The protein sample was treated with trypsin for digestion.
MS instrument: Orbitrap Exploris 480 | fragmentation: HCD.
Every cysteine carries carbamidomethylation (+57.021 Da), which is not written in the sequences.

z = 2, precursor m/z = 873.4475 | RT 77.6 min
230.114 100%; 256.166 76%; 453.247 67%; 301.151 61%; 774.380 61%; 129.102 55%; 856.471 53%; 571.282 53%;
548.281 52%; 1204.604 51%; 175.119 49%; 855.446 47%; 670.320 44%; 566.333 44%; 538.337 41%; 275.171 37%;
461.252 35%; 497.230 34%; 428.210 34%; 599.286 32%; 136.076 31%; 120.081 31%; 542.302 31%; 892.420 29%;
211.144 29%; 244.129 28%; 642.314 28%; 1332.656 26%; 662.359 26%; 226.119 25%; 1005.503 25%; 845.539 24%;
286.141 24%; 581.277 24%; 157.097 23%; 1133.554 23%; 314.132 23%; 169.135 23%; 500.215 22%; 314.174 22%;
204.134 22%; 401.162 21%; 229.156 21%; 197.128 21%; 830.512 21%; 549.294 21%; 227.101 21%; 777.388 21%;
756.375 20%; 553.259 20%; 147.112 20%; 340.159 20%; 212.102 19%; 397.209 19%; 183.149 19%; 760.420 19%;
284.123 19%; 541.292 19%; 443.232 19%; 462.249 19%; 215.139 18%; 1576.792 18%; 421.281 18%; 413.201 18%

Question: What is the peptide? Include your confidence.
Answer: TQALQAQIDDTVGVMR
Assignment confidence: high
Also possible: n/a

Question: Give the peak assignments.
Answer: 175.119 y1 | 212.102 b2-H2O | 230.114 b2 | 256.166 internal-VGV | 284.123 b3-NH3 | 301.151 b3 | 397.209 b4-NH3 | 462.249 y4 | 662.359 y6 | 777.388 y7 | 892.420 y8 | 1005.503 y9 | 1133.554 y10 | 1204.604 y11 | 1332.656 y12

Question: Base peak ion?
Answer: The peak at m/z 230.114 belongs to b2, i.e. the first 2 residues (TQ), charge 1+.

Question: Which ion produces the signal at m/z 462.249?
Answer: Peak at m/z 462.249, assigned y4: the last 4 residues (GVMR), charge 1+.

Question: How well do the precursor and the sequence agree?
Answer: The computed m/z is 873.4462; the error is therefore +1.5 ppm.

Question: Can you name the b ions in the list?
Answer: b2 and b3.